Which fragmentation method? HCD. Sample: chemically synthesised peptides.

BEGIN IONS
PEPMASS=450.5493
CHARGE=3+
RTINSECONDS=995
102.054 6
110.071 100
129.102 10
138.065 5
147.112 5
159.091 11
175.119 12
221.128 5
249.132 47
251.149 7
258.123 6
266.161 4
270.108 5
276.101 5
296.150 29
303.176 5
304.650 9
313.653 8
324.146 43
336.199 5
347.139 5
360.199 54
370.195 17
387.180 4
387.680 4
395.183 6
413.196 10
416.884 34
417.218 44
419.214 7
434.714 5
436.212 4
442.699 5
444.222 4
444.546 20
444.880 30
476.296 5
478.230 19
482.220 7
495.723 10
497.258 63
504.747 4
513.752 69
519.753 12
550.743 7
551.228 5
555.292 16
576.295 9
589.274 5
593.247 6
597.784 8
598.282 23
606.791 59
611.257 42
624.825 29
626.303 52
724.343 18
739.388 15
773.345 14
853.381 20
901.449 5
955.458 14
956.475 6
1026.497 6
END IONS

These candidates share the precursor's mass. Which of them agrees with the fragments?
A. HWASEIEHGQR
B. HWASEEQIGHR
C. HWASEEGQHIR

A
How many b and y ions match? 21 for A, 13 for B and 13 for C.

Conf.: 0.99
Labelled peaks: {"immonium H": 110.071, "y9++": 513.752, "y4": 497.258, "y10++": 606.791, "y3": 360.199, "y5": 626.303, "y4++": 249.132, "b2": 324.146, "b5": 611.257, "precursor-H2O+++ isotope": 444.880, "a2": 296.150, "y10-NH3++": 598.282, "b7": 853.381, "precursor-H2O+++": 444.546, "y8++": 478.230, "b6": 724.343, "y6++": 370.195, "y6": 739.388, "y8": 955.458, "y1": 175.119, "immonium W": 159.091, "b8++": 495.723, "y5-H2O++": 304.650, "y5++": 313.653, "y10-H2O++": 597.784, "b3": 395.183, "immonium E": 102.054, "y9": 1026.497, "b5-H2O": 593.247, "int(WA)": 258.123, "y2": 303.176, "y7++": 434.714, "y9-H2O++": 504.747}